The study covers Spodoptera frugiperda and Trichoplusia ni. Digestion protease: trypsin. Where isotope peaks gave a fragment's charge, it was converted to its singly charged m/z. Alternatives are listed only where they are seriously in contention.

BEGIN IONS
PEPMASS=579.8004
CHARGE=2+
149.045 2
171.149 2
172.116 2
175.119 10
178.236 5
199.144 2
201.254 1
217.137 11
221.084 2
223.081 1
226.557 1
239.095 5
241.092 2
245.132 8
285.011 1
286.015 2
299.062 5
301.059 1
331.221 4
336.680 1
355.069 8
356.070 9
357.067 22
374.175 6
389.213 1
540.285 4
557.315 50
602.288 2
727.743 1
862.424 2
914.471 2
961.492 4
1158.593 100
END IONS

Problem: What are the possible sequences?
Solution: MLELDPERR
Estimated probability: 0.99
Other candidates: -

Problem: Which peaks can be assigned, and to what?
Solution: 175.119: y1 +R, 331.221: y2 +R, 557.315: y4 +PE, 914.471: y7 +ELD, 245.132: b2 +ML, 374.175: b3 +E, 602.288: b5 +LD, 540.285: y4-NH3, 217.137: a2, 1158.593: precursor

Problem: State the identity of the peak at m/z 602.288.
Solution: The peak at m/z 602.288 belongs to b5, i.e. the first 5 residues (MLELD), charge 1+.